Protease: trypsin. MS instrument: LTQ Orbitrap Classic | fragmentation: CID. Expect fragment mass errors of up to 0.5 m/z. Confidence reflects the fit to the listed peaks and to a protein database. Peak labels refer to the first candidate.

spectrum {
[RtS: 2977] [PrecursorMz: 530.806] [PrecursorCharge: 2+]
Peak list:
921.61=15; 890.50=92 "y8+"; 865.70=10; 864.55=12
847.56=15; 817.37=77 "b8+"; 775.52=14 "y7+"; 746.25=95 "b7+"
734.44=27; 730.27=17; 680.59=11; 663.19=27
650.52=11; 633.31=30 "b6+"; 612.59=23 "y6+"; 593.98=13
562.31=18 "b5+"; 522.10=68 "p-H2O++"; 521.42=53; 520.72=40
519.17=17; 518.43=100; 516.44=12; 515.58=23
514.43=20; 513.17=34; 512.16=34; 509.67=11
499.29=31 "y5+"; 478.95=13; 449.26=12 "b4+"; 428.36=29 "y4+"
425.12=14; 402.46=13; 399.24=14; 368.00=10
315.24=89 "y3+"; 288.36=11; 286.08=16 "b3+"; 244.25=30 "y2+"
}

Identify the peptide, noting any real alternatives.
#1 AVDYIALAPK	0.99

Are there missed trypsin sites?
Zero.

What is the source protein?
Tetratricopeptide repeat protein (GAO51_05785, A0A6I0PF42), residues 126 to 135; number of other genes with the same peptide: 2.